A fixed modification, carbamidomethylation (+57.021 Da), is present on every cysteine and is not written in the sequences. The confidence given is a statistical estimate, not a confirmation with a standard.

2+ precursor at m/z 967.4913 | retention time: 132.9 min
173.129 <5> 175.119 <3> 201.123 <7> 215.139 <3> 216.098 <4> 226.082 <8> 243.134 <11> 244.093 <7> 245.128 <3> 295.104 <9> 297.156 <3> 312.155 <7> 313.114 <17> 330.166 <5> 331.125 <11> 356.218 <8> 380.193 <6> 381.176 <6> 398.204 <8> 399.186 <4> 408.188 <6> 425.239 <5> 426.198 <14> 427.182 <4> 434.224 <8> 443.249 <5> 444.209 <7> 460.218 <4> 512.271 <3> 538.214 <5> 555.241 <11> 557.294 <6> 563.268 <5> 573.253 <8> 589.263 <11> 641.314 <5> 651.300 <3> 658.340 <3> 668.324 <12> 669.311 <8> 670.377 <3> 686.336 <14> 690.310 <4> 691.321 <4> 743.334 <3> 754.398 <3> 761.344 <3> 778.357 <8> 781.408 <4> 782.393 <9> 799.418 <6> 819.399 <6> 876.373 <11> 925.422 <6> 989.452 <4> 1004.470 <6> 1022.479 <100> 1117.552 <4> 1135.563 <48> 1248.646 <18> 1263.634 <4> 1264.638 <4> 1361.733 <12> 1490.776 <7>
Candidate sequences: {"ENSLELIIPFSQETADK": "secure"}
Theoretical neutral mass: 1932.9680 Da
Matched intensity: 80%
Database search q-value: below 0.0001
From protein: Protein disulfide-isomerase (pdia2, A0A8C4IP19)
Organism: Dicentrarchus labrax
Neutral mass: 1932.968 Da
Order taken from the database: E1-N2, T14-K17
Ions assigned: 434.224 = y4; 563.268 = y5; 691.321 = y6; 778.357 = y7; 925.422 = y8; 1022.479 = y9; 1135.563 = y10; 1248.646 = y11; 1361.733 = y12; 1490.776 = y13; 244.093 = b2; 331.125 = b3; 444.209 = b4; 573.253 = b5; 686.336 = b6; 799.418 = b7; 1004.470 = y9-H2O; 1117.552 = y10-H2O; 226.082 = b2-H2O; 313.114 = b3-H2O; 426.198 = b4-H2O; 427.182 = b4-NH3; 555.241 = b5-H2O; 668.324 = b6-H2O; 669.311 = b6-NH3; 781.408 = b7-H2O; 782.393 = b7-NH3; 216.098 = a2; 658.340 = a6; 173.129 = internal SL-CO; 201.123 = internal SL; 215.139 = internal LE-CO; 243.134 = internal LE; 245.128 = internal PF; 312.155 = internal SLE-H2O; 330.166 = internal SLE; 356.218 = internal LEL; 443.249 = internal SLEL; 460.218 = internal PFSQ; 589.263 = internal PFSQE; 690.310 = internal PFSQET

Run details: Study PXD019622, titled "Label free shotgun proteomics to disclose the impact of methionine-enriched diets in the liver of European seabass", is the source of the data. Origin (species): Dicentrarchus labrax. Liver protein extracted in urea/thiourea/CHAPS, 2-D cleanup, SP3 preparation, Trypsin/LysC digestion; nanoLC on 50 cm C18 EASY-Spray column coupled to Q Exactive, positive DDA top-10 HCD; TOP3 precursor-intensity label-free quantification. The sample: material: liver; time: 85 days of feeding. Protein cleavage by trypsin. Instrument of acquisition: Q Exactive.